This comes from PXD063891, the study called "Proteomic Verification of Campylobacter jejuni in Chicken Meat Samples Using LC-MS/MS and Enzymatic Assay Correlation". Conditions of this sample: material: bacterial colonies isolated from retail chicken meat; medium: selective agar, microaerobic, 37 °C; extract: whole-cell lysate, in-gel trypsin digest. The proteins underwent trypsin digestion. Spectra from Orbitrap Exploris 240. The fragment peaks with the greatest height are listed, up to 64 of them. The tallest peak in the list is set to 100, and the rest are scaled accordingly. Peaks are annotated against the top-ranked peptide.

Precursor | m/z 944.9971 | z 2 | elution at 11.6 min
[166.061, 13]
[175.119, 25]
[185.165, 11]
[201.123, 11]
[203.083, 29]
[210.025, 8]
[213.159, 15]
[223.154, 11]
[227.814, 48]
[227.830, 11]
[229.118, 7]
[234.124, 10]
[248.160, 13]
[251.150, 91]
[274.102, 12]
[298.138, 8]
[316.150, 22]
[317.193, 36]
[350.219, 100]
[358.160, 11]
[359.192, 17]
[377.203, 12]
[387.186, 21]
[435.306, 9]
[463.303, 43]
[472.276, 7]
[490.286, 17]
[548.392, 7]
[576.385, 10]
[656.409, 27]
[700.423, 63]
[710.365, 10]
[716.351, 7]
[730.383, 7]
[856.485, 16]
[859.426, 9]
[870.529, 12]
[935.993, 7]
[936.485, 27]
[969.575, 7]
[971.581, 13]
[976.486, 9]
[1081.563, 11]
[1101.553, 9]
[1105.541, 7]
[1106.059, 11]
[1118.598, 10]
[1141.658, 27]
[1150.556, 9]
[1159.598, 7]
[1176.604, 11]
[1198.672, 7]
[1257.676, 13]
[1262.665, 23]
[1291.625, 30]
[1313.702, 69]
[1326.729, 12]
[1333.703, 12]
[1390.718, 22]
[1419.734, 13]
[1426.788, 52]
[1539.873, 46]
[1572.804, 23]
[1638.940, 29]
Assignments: 317.193 [y3], 936.485 [p-NH3++], 175.119 [y1], 1572.804 [b13], 1101.553 [y10], 859.426 [y8], 730.383 [y7], 935.993 [p-H2O++]
Plausible peptides:
* YNQLLRIEEQLGDAAR (good)
Chemical formula: C81H133N25O27 | Theoretical neutral mass: 1887.9803 Da | Precursor error: -0.3 ppm | Matched intensity: 11% | Stretches of unproven order: Y1-R6, I7-E8, Q10-D13